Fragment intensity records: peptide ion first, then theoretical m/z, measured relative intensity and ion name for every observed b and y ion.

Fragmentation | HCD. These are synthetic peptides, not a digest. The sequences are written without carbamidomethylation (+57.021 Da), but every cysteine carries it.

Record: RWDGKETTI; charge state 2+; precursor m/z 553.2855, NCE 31
132.102	250	y_1
233.150	809	y_2
334.197	110	y_3
343.188	70	b_2
386.690	300	b_6(2+)
437.214	749	b_7(2+)
458.215	749	b_3
487.738	579	b_8(2+)
515.236	460	b_4
643.331	799	b_5
648.356	150	y_6
772.374	999	b_6
873.421	480	b_7

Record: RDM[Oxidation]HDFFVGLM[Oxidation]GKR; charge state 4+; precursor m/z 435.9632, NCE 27
175.119	166	y_1
180.621	48	y_3(2+)
254.139	214	y_4(2+)
272.135	476	b_2
278.618	309	b_4(2+)
303.214	71	y_2
310.681	95	y_5(2+)
336.132	999	b_5(2+)
339.192	285	y_6(2+)
360.235	619	y_3
388.726	333	y_7(2+)
409.666	642	b_6(2+)
419.171	95	b_3
441.561	48	y_11(3+)
462.260	380	y_8(2+)
483.200	523	b_7(2+)
490.572	166	y_12(3+)
507.271	333	y_4
532.735	119	b_8(2+)
535.794	214	y_9(2+)
556.230	48	b_4
561.245	547	b_9(2+)
593.308	143	y_10(2+)
617.787	24	b_10(2+)
620.355	48	y_5
671.257	48	b_5
677.376	238	y_6
776.445	71	y_7
818.325	48	b_6

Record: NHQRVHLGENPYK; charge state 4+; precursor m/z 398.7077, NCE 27
147.113	481	y_1
204.118	481	y_3(2+)
252.109	204	b_2
310.176	407	y_2
314.839	130	b_8(3+)
357.853	185	b_9(3+)
386.702	999	b_6(2+)
395.867	185	b_10(3+)
407.229	759	y_3
443.244	204	b_7(2+)
471.754	407	b_8(2+)
521.272	259	y_4
536.269	721	b_4
593.297	574	b_10(2+)
635.337	166	b_5
707.336	166	y_6
772.396	111	b_6

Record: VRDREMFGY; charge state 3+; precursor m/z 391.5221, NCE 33
182.081	839	y_1
239.103	180	y_2
256.177	30	b_2
264.156	200	b_4(2+)
328.677	859	b_5(2+)
371.204	100	b_3
394.198	589	b_6(2+)
467.732	390	b_7(2+)
496.243	999	b_8(2+)
527.305	20	b_4
656.347	30	b_5
787.388	40	b_6

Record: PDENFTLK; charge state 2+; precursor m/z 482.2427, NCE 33
147.113	809	y_1
213.087	310	b_2
260.197	310	y_2
342.130	180	b_3
361.245	290	y_3
456.173	260	b_4
508.313	140	y_4
603.241	120	b_5
622.356	150	y_5
704.289	50	b_6
751.398	360	y_6
866.425	999	y_7